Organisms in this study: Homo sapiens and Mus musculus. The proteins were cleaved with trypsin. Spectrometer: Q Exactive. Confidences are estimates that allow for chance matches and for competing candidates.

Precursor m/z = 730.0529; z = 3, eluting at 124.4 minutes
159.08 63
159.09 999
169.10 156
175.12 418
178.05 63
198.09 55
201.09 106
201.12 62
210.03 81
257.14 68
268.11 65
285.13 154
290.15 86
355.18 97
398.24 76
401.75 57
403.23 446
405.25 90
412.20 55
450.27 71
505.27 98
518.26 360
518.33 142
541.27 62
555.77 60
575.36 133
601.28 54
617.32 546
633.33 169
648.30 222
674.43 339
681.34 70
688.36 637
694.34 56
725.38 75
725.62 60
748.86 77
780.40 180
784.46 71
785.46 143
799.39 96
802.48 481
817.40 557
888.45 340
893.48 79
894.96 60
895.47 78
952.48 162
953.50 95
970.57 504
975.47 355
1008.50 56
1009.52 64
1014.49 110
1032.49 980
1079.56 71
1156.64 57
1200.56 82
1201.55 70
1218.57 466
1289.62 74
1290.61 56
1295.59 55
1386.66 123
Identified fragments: 159.08 (int(SA)); 159.09 (Imm-W); 169.10 (int(PA)); 175.12 (y1); 201.09 (int(AE)); 290.15 (y2); 355.18 (int(PAW)); 398.24 (int(LGVQ)); 401.75 (b7++); 403.23 (y3); 405.25 (b3); 412.20 (int(PAWG)); 450.27 (b8++); 518.26 (y4); 518.33 (b4); 575.36 (b5); 601.28 (y11-NH3++); 617.32 (y5); 674.43 (b6); 688.36 (y6); 748.86 (y14-H2O++); 785.46 (b7-NH3); 799.39 (y7-H2O); 802.48 (b7); 817.40 (y7); 888.45 (y8); 970.57 (b9); 975.47 (y9); 1014.49 (y10-H2O); 1032.49 (y10); 1156.64 (b10); 1200.56 (y11-H2O); 1201.55 (y11-NH3); 1218.57 (y11); 1386.66 (y13)
Proposed peptide: KYLLGVQPAWGSAEAVDIDR
Match confidence: 0.99
Competing matches: n/a
Formula: C99H154N26O30; Error: +2.0 ppm; Matched intensity: 79%; Backbone bonds with an ion: 17 of 19; Taxon: Homo sapiens; Observed mass: 2187.137 Da; Order not fixed by the main ion series: K1-L3